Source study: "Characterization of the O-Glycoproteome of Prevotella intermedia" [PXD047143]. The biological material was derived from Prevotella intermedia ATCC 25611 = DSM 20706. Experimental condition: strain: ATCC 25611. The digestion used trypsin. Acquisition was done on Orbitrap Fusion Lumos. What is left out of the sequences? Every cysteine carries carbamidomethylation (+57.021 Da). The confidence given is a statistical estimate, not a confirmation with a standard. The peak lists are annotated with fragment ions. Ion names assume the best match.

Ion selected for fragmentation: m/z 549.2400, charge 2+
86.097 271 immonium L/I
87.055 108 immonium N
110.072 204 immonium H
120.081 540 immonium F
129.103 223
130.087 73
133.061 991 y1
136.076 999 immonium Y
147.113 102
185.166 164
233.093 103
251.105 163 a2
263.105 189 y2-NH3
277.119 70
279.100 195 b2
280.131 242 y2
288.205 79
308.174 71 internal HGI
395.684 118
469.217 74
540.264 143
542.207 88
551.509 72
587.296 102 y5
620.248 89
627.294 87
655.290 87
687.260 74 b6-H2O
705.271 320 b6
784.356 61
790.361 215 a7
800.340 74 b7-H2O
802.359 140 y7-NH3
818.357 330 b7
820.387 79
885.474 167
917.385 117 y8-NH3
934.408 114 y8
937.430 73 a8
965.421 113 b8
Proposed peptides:
1. YDTMHGIFN | secure
PTMs: none
Formula: C49H68N12O15S
Theoretical neutral mass: 1096.4648 Da
Error: +0.6 ppm
Intensity explained: 75%
Bond coverage: 6 of 8
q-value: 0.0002
Observed mass: 1096.465 Da
Peptide ends: one end was not made by the enzyme